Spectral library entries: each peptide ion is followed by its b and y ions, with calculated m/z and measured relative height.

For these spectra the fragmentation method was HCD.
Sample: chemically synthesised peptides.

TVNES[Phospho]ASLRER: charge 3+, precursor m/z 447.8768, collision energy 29
175.119 | 65 y1 / 201.123 | 100 b2 / 304.162 | 13 y2 / 330.693 | 28 y5²⁺ / 366.212 | 58 y6²⁺ / 449.711 | 19 y7²⁺
571.253 | 98 y9²⁺ / 620.788 | 23 y10²⁺ / 731.416 | 13 y6

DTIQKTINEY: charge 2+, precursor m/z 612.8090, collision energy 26
182.081 | 82 y1 / 217.082 | 59 b2 / 311.124 | 17 y2 / 330.166 | 17 b3 / 425.167 | 25 y3 / 457.751 | 5 b8²⁺
458.225 | 28 b4 / 504.772 | 41 y8²⁺ / 522.272 | 17 b9²⁺ / 538.251 | 3 y4 / 586.320 | 32 b5 / 639.298 | 9 y5
687.367 | 24 b6 / 767.393 | 70 y6 / 800.451 | 24 b7 / 895.452 | 100 y7 / 914.494 | 48 b8 / 1008.536 | 41 y8
1043.537 | 37 b9

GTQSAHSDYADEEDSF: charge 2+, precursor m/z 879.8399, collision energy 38
159.076 | 12 b2 / 166.086 | 100 y1 / 253.118 | 60 y2 / 287.135 | 4 b3 / 368.145 | 1 y3 / 374.167 | 6 b4
445.204 | 5 b5 / 474.196 | 2 b9²⁺ / 567.228 | 4 b11²⁺ / 582.263 | 35 b6 / 631.750 | 1 b12²⁺ / 669.295 | 18 b7
784.322 | 41 b8 / 947.385 | 28 b9 / 1018.422 | 19 b10 / 1133.449 | 30 b11 / 1262.492 | 10 b12 / 1391.535 | 2 b13
1506.562 | 2 b14

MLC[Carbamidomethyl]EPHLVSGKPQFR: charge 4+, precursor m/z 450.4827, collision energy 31
175.119 | 13 y1 / 245.132 | 9 b2 / 274.153 | 32 y4²⁺ / 322.187 | 8 y2 / 390.224 | 11 y10³⁺ / 410.227 | 17 y7²⁺
422.575 | 28 y11³⁺ / 450.246 | 100 y3 / 459.761 | 19 y8²⁺ / 516.303 | 18 y9²⁺ / 518.933 | 19 y13³⁺ / 547.299 | 93 y4
556.628 | 10 y14³⁺ / 584.833 | 27 y10²⁺ / 633.359 | 75 y11²⁺ / 697.881 | 9 y12²⁺ / 732.415 | 21 y6 / 777.896 | 19 y13²⁺
819.447 | 34 y7 / 918.516 | 27 y8 / 1031.600 | 16 y9

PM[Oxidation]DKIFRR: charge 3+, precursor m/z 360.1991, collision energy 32
175.119 | 49 y1 / 239.648 | 2 y3²⁺ / 245.095 | 4 b2 / 331.220 | 2 y2 / 360.122 | 4 b3 / 360.237 | 100 y5²⁺
417.751 | 42 y6²⁺ / 478.288 | 12 y3 / 491.269 | 11 y7²⁺ / 591.373 | 11 y4

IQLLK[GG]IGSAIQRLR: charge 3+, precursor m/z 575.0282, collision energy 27
242.150 | 23 b2 / 355.234 | 6 b3 / 450.772 | 5 y8²⁺ / 507.314 | 8 y9²⁺ / 628.383 | 14 y10²⁺ / 684.925 | 29 y11²⁺
741.467 | 100 y12²⁺ / 805.497 | 19 y13²⁺

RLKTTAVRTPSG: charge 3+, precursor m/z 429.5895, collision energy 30
163.071 | 8 y2 / 250.171 | 23 b4²⁺ / 260.124 | 18 y3 / 270.192 | 14 b2 / 300.695 | 12 b5²⁺ / 336.214 | 7 b6²⁺
361.172 | 5 y4 / 398.287 | 70 b3 / 463.798 | 19 b8²⁺ / 499.335 | 13 b4 / 514.322 | 30 b9²⁺ / 517.273 | 45 y5
606.365 | 22 b11²⁺ / 616.341 | 98 y6 / 671.420 | 5 b6 / 687.378 | 100 y7 / 788.426 | 41 y8 / 889.474 | 7 y9

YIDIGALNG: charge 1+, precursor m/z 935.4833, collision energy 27
190.082 | 14 y2 / 277.155 | 17 b2 / 303.166 | 16 y3 / 374.203 | 4 y4 / 392.182 | 82 b3 / 431.225 | 13 y5
505.266 | 12 b4 / 544.309 | 17 y6 / 562.287 | 16 b5 / 633.324 | 100 b6 / 659.336 | 7 y7 / 746.408 | 32 b7
860.451 | 8 b8

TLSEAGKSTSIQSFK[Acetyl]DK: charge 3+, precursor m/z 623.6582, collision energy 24
147.113 | 2 y1 / 215.139 | 18 b2 / 302.171 | 2 b3 / 579.314 | 2 y4 / 602.314 | 3 b12²⁺ / 666.346 | 10 y5
684.362 | 8 y12²⁺ / 719.880 | 10 y13²⁺ / 784.402 | 8 y14²⁺ / 794.404 | 11 y6 / 827.918 | 100 y15²⁺ / 884.460 | 2 y16²⁺
962.479 | 4 b10 / 1075.563 | 3 b11 / 1182.600 | 2 y10

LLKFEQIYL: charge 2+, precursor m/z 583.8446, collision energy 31
132.102 | 29 y1 / 227.175 | 18 b2 / 295.165 | 100 y2 / 355.270 | 5 b3 / 380.224 | 16 b6²⁺ / 502.339 | 9 b4
631.381 | 13 b5 / 759.440 | 80 b6 / 872.524 | 82 b7 / 940.514 | 19 y7 / 1035.587 | 7 b8 / 1053.598 | 4 y8

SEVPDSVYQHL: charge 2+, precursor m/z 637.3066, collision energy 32
217.082 | 100 b2 / 269.161 | 19 y2 / 316.150 | 8 b3 / 397.219 | 6 y3 / 479.735 | 41 y8²⁺ / 529.269 | 5 y9²⁺
560.283 | 16 y4 / 659.351 | 4 y5 / 746.383 | 17 y6 / 861.410 | 14 y7 / 958.463 | 61 y8 / 1057.531 | 4 y9

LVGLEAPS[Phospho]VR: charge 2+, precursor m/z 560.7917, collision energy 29
175.119 | 15 y1 / 213.160 | 56 b2 / 270.181 | 49 b3 / 274.187 | 13 y2 / 383.265 | 5 b4 / 441.186 | 5 y3
504.250 | 4 y9²⁺ / 538.238 | 18 y4 / 609.276 | 25 y5 / 738.318 | 22 y6 / 851.402 | 10 y7 / 908.424 | 100 y8
1007.492 | 6 y9

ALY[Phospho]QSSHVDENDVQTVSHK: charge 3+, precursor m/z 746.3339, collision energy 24
147.113 | 5 y1 / 185.128 | 22 b2 / 284.172 | 4 y2 / 350.193 | 2 y6²⁺ / 371.204 | 22 y3 / 399.727 | 16 y7²⁺
428.158 | 21 b3 / 434.173 | 13 b7²⁺ / 457.241 | 3 y8²⁺ / 470.272 | 4 y4 / 483.708 | 4 b8²⁺ / 514.262 | 11 y9²⁺
541.221 | 20 b9²⁺ / 556.217 | 5 b4 / 571.320 | 32 y5 / 578.783 | 15 y10²⁺ / 605.742 | 18 b10²⁺ / 636.297 | 4 y11²⁺
662.764 | 14 b11²⁺ / 685.831 | 5 y12²⁺ / 699.378 | 52 y6 / 720.277 | 91 b12²⁺ / 754.360 | 10 y13²⁺ / 769.812 | 16 b13²⁺
797.876 | 10 y14²⁺ / 798.447 | 24 y7 / 833.841 | 10 b14²⁺ / 841.392 | 28 y15²⁺ / 867.340 | 5 b7 / 884.365 | 9 b15²⁺
905.422 | 20 y16²⁺ / 913.474 | 16 y8 / 966.408 | 3 b8 / 1026.937 | 100 y17²⁺ / 1045.944 | 10 b18²⁺ / 1081.435 | 13 b9
1083.479 | 4 y18²⁺ / 1156.559 | 5 y10 / 1210.478 | 11 b10 / 1271.586 | 11 y11 / 1439.547 | 9 b12 / 1538.616 | 4 b13